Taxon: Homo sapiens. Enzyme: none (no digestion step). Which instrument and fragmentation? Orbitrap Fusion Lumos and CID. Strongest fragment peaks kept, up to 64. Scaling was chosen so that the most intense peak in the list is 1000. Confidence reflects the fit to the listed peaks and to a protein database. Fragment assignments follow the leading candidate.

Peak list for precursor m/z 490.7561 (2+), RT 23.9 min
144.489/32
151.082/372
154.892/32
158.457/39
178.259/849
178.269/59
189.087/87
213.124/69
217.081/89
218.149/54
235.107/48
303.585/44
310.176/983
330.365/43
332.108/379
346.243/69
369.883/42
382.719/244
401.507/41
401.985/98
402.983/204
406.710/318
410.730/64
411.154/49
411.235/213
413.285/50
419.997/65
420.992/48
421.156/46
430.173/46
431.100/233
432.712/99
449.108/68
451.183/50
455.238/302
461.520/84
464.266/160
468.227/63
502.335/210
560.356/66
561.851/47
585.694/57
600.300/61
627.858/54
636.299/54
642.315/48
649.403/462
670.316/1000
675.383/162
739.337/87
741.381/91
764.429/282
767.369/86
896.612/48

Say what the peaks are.
y6	649.403
b3	332.108
y7	764.429
y7 2+	382.719
y5	502.335
b2	217.081
a2	189.087
y3	346.243
y2	218.149
int. GVKK	413.285

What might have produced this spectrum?
SEDFGVKKA (99%)

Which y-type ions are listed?
y2, y3, y5, y6 and y7.

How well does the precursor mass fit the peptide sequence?
The calculated m/z comes out at 490.7560, for an error of +0.2 ppm.

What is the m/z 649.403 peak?
The signal at m/z 649.403 is annotated y6: the last 6 residues (FGVKKA), charge 1+.